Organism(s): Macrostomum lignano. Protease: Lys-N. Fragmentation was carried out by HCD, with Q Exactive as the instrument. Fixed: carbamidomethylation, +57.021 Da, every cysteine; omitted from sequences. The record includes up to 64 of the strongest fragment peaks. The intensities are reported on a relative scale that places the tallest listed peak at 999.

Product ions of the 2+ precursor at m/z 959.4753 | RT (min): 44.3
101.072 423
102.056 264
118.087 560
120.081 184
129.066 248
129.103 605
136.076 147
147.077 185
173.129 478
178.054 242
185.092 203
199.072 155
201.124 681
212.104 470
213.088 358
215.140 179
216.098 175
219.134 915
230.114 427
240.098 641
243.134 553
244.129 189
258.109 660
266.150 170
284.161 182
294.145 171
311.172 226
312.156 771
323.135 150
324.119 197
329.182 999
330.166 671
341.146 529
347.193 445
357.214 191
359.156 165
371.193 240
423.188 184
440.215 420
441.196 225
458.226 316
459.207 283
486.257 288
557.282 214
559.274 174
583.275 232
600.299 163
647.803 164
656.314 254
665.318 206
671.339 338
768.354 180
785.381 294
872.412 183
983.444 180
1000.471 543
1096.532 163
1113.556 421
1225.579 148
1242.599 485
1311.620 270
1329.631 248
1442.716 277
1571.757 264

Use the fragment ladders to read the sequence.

From precursor m/z 959.4753 and charge 2+, the neutral mass comes to 1916.936 Da.

Stepping through the y ions from the C-terminus, beginning from water plus a proton (19.018):
y1 118.087: +99.069 = V
y2 219.134: +101.047 = T
y3 347.193: +128.059 = Q
Last y ion to whole peptide (MH+): 1570.75 = unidentified residues

Reading the b ions from the N-terminus, with a proton (1.007) as the start:
b2 244.129: +243.122 = possibly D + K, or R + S
b3 357.214: +113.085 = L/I
b4 486.257: +129.043 = E
b5 600.299: +114.042 = N
b6 671.339: +71.040 = A
b7 785.381: +114.042 = N
b8 872.412: +87.031 = S
b9 1000.471: +128.059 = Q
b10 1113.556: +113.085 = L/I
b11 1242.599: +129.043 = E
b12 1329.631: +87.032 = S
b13 1442.716: +113.085 = L/I
b14 1571.757: +129.041 = E
(MH+ - H2O) less the final b ion: 328.18 = unidentified residues

What the steps support is [243.122 Da]LENANSQLESLEQTV; they leave the rest open. Leu and Ile weigh the same, so both are written L.

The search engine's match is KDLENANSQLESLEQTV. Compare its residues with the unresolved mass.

243.122: KD, 243.122 by calculation
Total: 1916.933 Da calculated, 1916.936 Da from the precursor.

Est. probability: 99%
Fragment annotation:
  329.182 y_3-H2O
  219.134 y_2
  201.124 y_2-H2O
  330.166 y_3-NH3
  258.109 internal EQ
  240.098 internal EQ-H2O
  118.087 y_1
  243.134 internal LE
  1000.471 b_9
  341.146 internal EQT-H2O
  1242.599 b_11
  212.104 internal QT-H2O
  347.193 y_3
  230.114 internal QT
  101.072 imm Q
  1113.556 b_10
  671.339 b_6
  458.226 y_4-H2O
  785.381 b_7
  486.257 b_4
  459.207 y_4-NH3
  1442.716 b_13
  1311.620 b_12-H2O
  1571.757 b_14
  102.056 imm E
  656.314 b_12-H2O++
  1329.631 b_12
  371.193 internal QLE
  583.275 b_5-NH3
  557.282 b_10++
  665.318 b_12++
  357.214 b_3
  244.129 b_2
  872.412 b_8
  768.354 b_7-NH3
  983.444 b_9-NH3
  215.140 internal LE-CO
  216.098 internal SQ
  359.156 internal EQT
  600.299 b_5
  1096.532 b_10-NH3
  1225.579 b_11-NH3